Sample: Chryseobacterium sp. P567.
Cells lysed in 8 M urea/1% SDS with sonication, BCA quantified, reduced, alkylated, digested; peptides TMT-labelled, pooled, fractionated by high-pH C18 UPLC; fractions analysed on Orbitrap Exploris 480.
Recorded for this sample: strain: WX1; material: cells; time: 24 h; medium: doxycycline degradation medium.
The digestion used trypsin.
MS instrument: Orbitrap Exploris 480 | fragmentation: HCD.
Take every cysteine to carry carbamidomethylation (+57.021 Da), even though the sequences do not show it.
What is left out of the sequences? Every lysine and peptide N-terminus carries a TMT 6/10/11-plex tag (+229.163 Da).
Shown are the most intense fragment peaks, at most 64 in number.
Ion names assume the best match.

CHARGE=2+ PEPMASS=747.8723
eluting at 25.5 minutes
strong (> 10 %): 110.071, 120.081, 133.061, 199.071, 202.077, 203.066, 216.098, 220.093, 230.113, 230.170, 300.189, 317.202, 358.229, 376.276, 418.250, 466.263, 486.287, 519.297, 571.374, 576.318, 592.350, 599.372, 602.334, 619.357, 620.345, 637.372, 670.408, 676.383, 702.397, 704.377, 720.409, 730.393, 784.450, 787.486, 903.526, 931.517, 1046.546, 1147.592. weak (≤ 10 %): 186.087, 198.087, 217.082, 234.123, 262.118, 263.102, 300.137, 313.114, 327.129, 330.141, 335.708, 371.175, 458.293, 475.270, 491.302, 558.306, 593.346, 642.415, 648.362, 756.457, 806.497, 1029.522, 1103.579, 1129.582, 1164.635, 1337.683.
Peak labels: y1 +N (133.061); y2 +S (220.093); b1 +Q (358.229); b2 +Q (486.287); b3 +L (599.372); b4 +A (670.408); b5 +N (784.450); b6 +F (931.517); b7 +D (1046.546); b8 +T (1147.592); y2-NH3 (203.066); y3-H2O (330.141); b7-NH3 (1029.522); b8-H2O (1129.582); a2 (458.293); a3 (571.374); a4 (642.415); a5 (756.457); a6 (903.526); imm. F (120.081); tag ion (230.170)
ID: QQLANFDTQSN (prob. 99%)
Molecular formula: C60[13C]4H100N17[15N]O23 | Error: -0.9 ppm | Intensity explained: 43% | Cleavages seen: 10 of 10 | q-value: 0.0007 | Observed mass: 1493.730 Da | Cleavage: one end was not made by the enzyme | Order not fixed by the main ion series: none